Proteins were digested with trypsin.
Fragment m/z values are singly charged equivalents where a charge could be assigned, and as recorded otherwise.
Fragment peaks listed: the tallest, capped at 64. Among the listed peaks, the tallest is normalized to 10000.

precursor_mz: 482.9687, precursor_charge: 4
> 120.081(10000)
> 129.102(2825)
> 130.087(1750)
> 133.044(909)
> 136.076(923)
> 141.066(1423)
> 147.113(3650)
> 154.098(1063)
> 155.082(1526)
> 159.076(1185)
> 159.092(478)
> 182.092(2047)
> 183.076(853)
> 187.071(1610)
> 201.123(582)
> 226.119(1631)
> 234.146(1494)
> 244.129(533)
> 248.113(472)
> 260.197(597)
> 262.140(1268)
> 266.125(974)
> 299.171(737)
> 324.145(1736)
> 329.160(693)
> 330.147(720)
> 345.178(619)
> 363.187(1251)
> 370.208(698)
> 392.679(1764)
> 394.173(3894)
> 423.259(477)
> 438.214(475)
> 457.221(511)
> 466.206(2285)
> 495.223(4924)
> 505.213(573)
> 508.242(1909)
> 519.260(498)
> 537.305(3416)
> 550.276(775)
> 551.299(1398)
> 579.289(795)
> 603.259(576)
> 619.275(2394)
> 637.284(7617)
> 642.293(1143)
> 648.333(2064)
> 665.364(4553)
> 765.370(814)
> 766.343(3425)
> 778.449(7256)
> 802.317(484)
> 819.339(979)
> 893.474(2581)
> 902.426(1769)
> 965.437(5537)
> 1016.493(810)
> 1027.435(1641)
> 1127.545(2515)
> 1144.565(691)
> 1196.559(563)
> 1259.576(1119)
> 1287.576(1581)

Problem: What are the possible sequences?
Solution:
#1 AGHEAIWHPQC[Carbamidomethyl]FTC[Carbamidomethyl]SK, probability 0.99

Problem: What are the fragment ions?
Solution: 120.081 is Imm-F, 129.102 is y1-H2O, 130.087 is y1-NH3, 133.044 is Imm-C(cam), 147.113 is y1, 159.092 is Imm-W, 234.146 is y2, 248.113 is y4++, 266.125 is b3, 394.173 is y3, 466.206 is b5, 495.223 is y4, 505.213 is y8-H2O++, 579.289 is b6, 642.293 is y5, 765.370 is b7, 802.317 is y6, 902.426 is b8, 1027.435 is y8, 1127.545 is b10, 1259.576 is a11, 1287.576 is b11

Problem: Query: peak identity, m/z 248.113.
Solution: The m/z 248.113 peak is y4++, meaning the last 4 residues (TCSK), charge 2+.